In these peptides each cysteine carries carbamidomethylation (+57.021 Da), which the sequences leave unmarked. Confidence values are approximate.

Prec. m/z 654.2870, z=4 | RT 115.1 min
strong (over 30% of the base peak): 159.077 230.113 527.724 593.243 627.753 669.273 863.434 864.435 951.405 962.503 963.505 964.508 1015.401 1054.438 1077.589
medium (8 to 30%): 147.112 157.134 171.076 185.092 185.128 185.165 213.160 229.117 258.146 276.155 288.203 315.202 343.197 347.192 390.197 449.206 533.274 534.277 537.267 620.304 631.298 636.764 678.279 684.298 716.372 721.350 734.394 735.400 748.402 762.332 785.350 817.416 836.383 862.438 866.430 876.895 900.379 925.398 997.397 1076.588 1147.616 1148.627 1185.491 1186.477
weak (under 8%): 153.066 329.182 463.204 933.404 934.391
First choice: DAGIHHMYEMSTLIDDTM[Oxidation]FNEK (0.99)
Modifications: oxidation on M18
Formula: C111H168N28O39S3
Calculated monoisotopic mass: 2613.1186 Da
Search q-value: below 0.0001
Protein match: Citrate synthase (B9G79_15575, A0A1Z3NBN3)
Organism: Bdellovibrio bacteriovorus
Neutral mass: 2613.119 Da
Order taken from the database: D1-H6, T12-I14
Annotated peaks:
147.112 → y1+
159.077 → a2+
258.146 → y2-H2O+
276.155 → y2+
390.197 → y3+
463.204 → b8++
527.724 → b9++
537.267 → y4+
593.243 → b10++
620.304 → y5-CH4SO+
627.753 → b11-H2O++
631.298 → b6+
636.764 → b11++
678.279 → b12-H2O++
684.298 → y5+
721.350 → y6-CH4SO+
762.332 → b7+
785.350 → y6+
836.383 → y7-CH4SO+
900.379 → y7+
925.398 → b8+
951.405 → y8-CH4SO+
997.397 → y8-H2O+
1015.401 → y8+
1054.438 → b9+
1185.491 → b10+

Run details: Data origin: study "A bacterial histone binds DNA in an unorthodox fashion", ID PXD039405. The digesting enzyme was trypsin. Fragmentation = HCD.